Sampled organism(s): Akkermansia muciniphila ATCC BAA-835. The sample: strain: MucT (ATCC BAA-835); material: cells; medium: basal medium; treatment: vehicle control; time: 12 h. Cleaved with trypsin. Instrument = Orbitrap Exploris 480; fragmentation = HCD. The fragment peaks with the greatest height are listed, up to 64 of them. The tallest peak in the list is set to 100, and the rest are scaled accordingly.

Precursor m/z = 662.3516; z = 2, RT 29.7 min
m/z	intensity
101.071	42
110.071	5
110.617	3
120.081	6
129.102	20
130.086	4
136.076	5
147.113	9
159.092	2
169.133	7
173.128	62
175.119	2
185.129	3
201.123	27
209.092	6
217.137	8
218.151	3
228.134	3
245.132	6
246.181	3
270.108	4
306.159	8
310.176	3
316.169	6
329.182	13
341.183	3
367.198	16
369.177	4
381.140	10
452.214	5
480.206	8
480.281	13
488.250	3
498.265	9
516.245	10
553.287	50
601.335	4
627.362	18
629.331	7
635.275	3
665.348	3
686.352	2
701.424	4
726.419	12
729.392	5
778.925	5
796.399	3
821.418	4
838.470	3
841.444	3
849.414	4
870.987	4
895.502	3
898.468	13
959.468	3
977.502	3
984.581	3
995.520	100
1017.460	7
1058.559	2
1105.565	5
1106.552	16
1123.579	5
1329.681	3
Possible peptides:
* TVQPGDVFIGYK (firm)
Modified residues: none | Chemical formula: C62H94N14O18 | Calculated monoisotopic mass: 1322.6871 Da | Matched intensity: 73% | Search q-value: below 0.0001 | Protein's organism: Akkermansia muciniphila | Observed mass: 1322.689 Da | Order taken from the database: T1-V2, V7-F8
Ions assigned: 101.071 immonium Q; 120.081 immonium F; 129.102 y1-H2O; 130.086 y1-NH3; 136.076 immonium Y; 147.113 y1; 173.128 a2; 201.123 b2; 228.134 internal-VQ; 270.108 internal-PGD; 310.176 y2; 329.182 b3; 367.198 y3; 369.177 internal-PGDV; 480.281 y4; 498.265 y9(2+); 516.245 internal-PGDVF; 553.287 y10-H2O(2+); 629.331 internal-PGDVFI; 726.419 y6; 841.444 y7; 898.468 y8; 977.502 y9-H2O; 995.520 y9; 1105.565 y10-H2O; 1106.552 y10-NH3; 1123.579 y10